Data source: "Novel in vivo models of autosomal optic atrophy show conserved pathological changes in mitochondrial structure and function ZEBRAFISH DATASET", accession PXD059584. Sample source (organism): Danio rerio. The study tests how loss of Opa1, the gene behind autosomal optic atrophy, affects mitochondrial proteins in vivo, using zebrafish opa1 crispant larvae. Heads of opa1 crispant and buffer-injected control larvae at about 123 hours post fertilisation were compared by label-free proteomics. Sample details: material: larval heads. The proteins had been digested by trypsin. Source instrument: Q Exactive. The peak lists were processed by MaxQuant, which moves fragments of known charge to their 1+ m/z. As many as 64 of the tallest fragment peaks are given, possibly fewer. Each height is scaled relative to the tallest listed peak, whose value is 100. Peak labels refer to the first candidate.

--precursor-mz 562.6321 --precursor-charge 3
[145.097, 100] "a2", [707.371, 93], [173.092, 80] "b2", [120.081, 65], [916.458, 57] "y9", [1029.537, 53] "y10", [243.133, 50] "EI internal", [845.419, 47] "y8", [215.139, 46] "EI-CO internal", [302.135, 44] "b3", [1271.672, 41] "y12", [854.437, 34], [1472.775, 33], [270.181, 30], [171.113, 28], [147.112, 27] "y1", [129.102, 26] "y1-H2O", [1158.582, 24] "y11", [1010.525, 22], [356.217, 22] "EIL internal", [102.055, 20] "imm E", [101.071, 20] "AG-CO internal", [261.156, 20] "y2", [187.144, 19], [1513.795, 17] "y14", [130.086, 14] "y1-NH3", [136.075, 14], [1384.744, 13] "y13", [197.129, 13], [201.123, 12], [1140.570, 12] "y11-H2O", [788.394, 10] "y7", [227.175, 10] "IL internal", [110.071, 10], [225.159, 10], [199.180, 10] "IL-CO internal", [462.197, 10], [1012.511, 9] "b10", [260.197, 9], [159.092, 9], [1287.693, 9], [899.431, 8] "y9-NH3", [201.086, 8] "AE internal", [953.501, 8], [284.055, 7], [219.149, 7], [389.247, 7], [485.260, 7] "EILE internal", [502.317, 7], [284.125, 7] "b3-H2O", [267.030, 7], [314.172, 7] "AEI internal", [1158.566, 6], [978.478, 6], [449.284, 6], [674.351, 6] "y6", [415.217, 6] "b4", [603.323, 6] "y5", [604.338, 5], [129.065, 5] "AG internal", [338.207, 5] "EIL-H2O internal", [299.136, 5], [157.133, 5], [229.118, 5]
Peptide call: TAEILELAGNAARDNK (almost certain)
Modified residues: none; Elemental formula: C70H120N22O26; Calculated monoisotopic mass: 1684.8744 Da; Mass error: +0.0 ppm; Cleavages seen: 12 of 15; Peptide ends: one end was not made by the enzyme; Residues the ladder does not order: T1-A2, A12-D14